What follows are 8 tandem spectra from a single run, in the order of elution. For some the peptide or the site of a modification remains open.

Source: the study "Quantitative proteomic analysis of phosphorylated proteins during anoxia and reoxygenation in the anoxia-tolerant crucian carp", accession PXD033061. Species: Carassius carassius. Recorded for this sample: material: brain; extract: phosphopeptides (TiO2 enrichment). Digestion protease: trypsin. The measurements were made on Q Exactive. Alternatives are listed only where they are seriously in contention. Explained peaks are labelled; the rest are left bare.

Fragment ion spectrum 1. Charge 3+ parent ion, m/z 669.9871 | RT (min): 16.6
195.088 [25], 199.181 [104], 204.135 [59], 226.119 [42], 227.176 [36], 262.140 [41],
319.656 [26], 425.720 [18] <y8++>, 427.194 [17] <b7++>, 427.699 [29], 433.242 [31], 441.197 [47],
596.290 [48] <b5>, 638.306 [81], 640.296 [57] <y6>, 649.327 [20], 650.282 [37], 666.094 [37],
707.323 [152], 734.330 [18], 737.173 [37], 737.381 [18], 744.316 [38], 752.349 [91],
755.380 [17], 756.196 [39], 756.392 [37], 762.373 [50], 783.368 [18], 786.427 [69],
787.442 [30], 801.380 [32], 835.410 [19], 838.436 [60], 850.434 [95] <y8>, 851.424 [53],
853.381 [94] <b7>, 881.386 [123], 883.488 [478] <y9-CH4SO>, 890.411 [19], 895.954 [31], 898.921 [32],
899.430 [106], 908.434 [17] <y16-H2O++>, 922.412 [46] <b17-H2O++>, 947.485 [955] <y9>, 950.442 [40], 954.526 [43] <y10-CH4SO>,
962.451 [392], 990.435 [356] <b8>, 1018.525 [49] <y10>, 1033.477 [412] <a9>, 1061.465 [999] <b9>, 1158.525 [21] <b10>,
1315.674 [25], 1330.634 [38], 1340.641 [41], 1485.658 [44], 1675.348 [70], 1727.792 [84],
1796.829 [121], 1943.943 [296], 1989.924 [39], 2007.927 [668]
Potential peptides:
1) SSHRQPC[Carbamidomethyl]HAPPLTSGTM[Oxidation]K [90%]
Backbone bonds with an ion: 6 of 17 | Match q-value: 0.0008 | Precursor neutral mass: 2006.939 Da | Specificity: one end was not made by the enzyme | Residues whose order the peaks leave open: S1-Q5, P6-C7, P11-L12, T13-K18

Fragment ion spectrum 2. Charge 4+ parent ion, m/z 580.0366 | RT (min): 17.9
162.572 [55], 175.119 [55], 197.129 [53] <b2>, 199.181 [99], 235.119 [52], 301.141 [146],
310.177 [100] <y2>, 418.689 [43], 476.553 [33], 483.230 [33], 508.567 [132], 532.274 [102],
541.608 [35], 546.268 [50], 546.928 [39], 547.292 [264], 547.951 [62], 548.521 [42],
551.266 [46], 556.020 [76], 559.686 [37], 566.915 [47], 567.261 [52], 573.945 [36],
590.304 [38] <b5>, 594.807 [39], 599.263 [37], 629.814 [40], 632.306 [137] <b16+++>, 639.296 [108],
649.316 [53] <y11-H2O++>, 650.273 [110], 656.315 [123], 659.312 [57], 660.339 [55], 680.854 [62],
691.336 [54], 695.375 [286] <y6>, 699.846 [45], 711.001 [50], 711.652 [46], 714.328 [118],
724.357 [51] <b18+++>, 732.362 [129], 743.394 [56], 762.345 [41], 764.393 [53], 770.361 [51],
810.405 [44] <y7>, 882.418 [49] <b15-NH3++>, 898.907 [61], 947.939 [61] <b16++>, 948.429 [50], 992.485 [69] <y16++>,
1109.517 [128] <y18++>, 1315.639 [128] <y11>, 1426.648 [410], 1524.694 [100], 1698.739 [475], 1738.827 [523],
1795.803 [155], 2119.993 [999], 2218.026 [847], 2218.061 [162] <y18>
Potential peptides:
1) VPHQQQHFHRPDN[Deamidated]GTNIYK [98%]
Backbone bonds with an ion: 10 of 18 | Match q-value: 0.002 | Precursor neutral mass: 2316.117 Da | Residues whose order the peaks leave open: Q6-F8, H9-D12, G14-N16

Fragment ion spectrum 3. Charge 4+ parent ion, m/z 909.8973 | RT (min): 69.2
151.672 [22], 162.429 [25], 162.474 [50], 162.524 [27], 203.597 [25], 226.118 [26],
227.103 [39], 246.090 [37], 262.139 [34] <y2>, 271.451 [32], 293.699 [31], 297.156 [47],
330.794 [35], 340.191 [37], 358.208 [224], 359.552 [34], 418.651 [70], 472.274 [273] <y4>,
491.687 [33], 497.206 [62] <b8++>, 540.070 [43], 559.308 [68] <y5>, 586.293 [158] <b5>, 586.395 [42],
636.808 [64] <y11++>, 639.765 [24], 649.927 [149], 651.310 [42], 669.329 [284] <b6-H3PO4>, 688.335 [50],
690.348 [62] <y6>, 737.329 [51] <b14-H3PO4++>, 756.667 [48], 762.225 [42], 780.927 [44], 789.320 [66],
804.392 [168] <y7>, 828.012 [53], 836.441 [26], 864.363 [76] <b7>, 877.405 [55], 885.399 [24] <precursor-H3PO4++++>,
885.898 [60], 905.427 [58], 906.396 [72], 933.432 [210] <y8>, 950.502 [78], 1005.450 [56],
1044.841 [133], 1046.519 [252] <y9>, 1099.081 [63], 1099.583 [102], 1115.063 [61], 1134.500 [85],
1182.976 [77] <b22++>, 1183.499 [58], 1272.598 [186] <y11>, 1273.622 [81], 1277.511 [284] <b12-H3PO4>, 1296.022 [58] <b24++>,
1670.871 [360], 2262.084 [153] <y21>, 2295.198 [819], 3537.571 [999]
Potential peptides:
1) N[Deamidated]GERKT[Phospho]PEGS[Phospho]ASPVQGQHGATNPELENMSPLDK [90%]
Backbone bonds with an ion: 12 of 32 | Precursor neutral mass: 3635.560 Da | Residues whose order the peaks leave open: N1-K5, T6-P7, G9-S12, P13-N22, P23-E24, P30-L31, D32-K33

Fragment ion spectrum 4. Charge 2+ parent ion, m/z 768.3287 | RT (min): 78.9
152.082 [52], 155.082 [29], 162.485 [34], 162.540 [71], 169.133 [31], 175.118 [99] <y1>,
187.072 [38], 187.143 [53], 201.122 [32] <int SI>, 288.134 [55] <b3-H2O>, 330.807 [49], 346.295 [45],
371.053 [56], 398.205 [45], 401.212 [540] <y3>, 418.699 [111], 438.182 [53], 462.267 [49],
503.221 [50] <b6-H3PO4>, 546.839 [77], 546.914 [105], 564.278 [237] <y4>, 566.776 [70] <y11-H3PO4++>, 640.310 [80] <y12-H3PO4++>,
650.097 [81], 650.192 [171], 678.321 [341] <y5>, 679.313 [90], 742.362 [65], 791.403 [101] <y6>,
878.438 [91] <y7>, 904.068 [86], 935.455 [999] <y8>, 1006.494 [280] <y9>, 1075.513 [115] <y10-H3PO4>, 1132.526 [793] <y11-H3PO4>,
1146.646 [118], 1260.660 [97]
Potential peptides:
1) GTFGS[Phospho]AGSINYPER [99%]
Backbone bonds with an ion: 8 of 13 | Precursor neutral mass: 1534.643 Da | Specificity: one end was not made by the enzyme | Residues whose order the peaks leave open: G1-S5, P12-E13

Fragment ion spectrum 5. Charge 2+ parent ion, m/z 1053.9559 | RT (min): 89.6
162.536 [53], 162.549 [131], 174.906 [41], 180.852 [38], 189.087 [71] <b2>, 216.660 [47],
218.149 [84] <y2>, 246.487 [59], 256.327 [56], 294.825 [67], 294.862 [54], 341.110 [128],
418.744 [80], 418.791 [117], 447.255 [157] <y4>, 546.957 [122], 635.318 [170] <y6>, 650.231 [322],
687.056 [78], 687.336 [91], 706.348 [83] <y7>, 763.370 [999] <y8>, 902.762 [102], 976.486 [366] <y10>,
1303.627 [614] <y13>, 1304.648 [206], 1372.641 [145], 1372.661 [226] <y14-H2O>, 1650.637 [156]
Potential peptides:
1) TSLN[Deamidated]GY[Phospho]SPTENVGAGMTQAK [70%]
2) TSLNGYS[Phospho]PTENVGAGMTQAK as its M+1 isotope [15%]
Precursor neutral mass: 2105.897 Da

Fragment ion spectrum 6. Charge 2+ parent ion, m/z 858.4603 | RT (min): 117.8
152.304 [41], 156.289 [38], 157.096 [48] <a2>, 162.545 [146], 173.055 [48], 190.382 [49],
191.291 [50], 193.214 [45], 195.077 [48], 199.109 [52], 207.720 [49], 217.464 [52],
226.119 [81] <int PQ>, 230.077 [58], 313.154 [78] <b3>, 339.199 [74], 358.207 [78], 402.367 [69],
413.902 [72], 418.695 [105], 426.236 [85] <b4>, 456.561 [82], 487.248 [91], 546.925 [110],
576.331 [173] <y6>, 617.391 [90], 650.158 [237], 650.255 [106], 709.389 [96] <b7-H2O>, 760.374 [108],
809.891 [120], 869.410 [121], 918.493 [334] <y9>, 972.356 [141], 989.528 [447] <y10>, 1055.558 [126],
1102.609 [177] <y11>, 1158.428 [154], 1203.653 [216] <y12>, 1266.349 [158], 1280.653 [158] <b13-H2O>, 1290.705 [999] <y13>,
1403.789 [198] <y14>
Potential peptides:
1) SPQLSTLADQVSASLAK [90%]
Backbone bonds with an ion: 7 of 16 | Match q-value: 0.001 | Precursor neutral mass: 1714.906 Da | Specificity: one end was not made by the enzyme | Residues whose order the peaks leave open: S1-Q3, D9-V11, S12-K17

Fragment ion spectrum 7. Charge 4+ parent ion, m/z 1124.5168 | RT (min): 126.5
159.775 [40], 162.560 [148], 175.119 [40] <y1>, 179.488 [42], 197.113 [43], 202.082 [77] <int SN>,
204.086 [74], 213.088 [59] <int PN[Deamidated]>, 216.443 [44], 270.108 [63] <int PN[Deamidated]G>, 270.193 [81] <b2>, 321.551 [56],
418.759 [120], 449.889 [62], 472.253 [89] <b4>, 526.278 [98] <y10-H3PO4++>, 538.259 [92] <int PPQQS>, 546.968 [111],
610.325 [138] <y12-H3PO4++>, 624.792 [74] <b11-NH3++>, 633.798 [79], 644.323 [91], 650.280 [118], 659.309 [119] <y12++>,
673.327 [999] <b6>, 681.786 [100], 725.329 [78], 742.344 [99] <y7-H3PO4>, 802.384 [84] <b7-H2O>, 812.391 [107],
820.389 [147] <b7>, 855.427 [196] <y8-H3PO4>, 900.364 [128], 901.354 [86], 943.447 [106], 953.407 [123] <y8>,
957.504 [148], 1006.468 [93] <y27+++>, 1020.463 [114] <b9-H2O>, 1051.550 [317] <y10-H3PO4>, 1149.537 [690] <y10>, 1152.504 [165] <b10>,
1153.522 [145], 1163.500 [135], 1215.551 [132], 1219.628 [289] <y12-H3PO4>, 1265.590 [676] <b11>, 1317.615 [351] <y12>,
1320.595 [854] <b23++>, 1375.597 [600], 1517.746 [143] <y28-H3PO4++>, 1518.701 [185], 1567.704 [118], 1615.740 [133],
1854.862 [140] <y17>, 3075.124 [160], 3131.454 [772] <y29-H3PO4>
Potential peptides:
1) RLSDSNFMSNLPN[Deamidated]GYMSDLQRPDPPQQSPAPVLS[Phospho]PGSQER as its M+1 isotope [85%]
2) RLSDSNFMSNLPNGYMSDLQ[Deamidated]RPDPPQQSPAPVLS[Phospho]PGSQER as its M+1 isotope [5%]
Backbone bonds with an ion: 12 of 39 | Precursor neutral mass: 4494.038 Da (M+1 peak) | Residues whose order the peaks leave open: R1-L2, S3-D4, S5-N6, M8-N10, P12-N13, G14-D23, P24-S28, P29-A30, P31-V32, L33-E39

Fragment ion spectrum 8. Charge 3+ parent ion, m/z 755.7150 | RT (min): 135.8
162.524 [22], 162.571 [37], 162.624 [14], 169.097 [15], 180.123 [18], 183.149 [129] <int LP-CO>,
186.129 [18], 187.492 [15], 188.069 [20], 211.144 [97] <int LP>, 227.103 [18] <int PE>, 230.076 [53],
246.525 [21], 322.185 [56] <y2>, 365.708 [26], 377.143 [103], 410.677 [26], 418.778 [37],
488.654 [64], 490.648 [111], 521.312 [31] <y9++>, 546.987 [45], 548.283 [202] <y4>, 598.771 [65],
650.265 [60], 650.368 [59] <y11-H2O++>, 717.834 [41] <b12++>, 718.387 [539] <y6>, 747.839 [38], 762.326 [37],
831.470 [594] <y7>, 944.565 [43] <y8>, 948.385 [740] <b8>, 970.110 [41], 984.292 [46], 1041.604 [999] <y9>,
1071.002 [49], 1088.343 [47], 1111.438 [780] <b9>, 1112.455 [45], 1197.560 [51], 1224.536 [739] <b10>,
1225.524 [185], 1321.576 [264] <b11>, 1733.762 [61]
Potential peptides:
1) DDHSLNHEYLPILGLPEFR [90%]
Backbone bonds with an ion: 8 of 18 | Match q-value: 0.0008 | Precursor neutral mass: 2264.123 Da | Specificity: one end was not made by the enzyme | Residues whose order the peaks leave open: D1-E8, G14-L15, P16-E17, F18-R19